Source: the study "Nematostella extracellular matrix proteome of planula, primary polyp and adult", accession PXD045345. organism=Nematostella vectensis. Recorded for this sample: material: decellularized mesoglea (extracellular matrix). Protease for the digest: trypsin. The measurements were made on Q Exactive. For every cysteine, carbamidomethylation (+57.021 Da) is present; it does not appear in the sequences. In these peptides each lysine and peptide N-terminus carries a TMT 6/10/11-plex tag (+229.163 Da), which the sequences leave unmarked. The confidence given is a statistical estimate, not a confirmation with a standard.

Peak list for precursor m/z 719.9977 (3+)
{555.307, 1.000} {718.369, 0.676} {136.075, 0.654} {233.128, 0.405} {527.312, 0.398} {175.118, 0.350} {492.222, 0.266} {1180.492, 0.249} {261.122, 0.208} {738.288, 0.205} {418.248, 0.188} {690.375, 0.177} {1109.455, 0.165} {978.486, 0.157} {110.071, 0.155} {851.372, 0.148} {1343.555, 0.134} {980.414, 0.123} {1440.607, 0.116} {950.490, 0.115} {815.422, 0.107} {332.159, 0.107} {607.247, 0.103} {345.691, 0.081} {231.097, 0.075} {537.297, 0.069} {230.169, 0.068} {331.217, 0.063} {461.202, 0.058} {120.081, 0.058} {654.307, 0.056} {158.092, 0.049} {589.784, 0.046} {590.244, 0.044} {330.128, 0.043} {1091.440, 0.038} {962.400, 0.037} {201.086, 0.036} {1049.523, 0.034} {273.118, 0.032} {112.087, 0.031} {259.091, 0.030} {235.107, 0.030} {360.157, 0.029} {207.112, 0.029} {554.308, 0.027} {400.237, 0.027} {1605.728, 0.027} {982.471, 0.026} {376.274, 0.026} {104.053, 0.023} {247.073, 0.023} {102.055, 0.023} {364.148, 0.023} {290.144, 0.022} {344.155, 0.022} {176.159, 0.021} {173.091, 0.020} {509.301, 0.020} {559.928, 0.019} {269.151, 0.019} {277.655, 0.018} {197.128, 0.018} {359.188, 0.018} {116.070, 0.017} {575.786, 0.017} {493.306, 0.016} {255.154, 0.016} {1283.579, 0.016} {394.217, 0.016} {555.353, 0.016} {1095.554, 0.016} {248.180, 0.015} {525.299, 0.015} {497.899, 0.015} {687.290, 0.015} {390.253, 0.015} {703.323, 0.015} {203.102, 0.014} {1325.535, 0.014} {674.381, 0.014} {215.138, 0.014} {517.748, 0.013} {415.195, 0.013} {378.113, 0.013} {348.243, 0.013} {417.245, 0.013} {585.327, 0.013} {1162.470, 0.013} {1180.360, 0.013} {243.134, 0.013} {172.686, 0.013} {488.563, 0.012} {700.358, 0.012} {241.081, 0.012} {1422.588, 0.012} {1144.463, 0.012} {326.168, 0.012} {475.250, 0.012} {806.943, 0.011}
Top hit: TSHYPYAEEIMDMADR
P(correct): 99%
Modified residues: only the fixed ones; Mass error: +0.1 ppm; Explained intensity: 91%; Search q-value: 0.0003; From protein: EGF-like domain-containing protein (NEMVEDRAFT_v1g163145, A7RVA9); Protein's organism: Nematostella vectensis; Observed mass: 2156.971 Da; Order taken from the database: M13-A14
Matched peaks: b3 at 555.307, b4 at 718.369, immonium Y at 136.075, internal YP-CO at 233.128, a3 at 527.312, y1 at 175.118, y4 at 492.222, y10 at 1180.492, internal YP at 261.122, y6 at 738.288, b2 at 418.248, a4 at 690.375, y9 at 1109.455, b6 at 978.486, immonium H at 110.071, y7 at 851.372, y11 at 1343.555, y8 at 980.414, y12 at 1440.607, a6 at 950.490, b5 at 815.422, internal PYA at 332.159, y5 at 607.247, internal EE-CO at 231.097, b3-H2O at 537.297, intact tag at 230.169, b1 at 331.217, internal PYAE at 461.202, b9²⁺ at 654.307, y1-NH3 at 158.092, b8²⁺ at 589.784, internal PYAEE at 590.244, internal AEE at 330.128, y9-H2O at 1091.440, y8-H2O at 962.400, internal AE at 201.086, b7 at 1049.523, y2-NH3 at 273.118, immonium R-NH3 at 112.087, internal EE at 259.091, internal YA at 235.107, internal IMD at 360.157, internal YA-CO at 207.112, b2-H2O at 400.237, immonium M at 104.053, internal MD at 247.073, immonium E at 102.055, internal YAE at 364.148, y2 at 290.144, y3-NH3 at 344.155, internal AE-CO at 173.091, b3-H2O²⁺ at 269.151, a2 at 390.253, internal PYAEEI at 703.323, y11-H2O at 1325.535, internal EI-CO at 215.138, internal MDM at 378.113, internal EI at 243.134, b4-H2O at 700.358, internal EE-H2O at 241.081, y12-H2O at 1422.588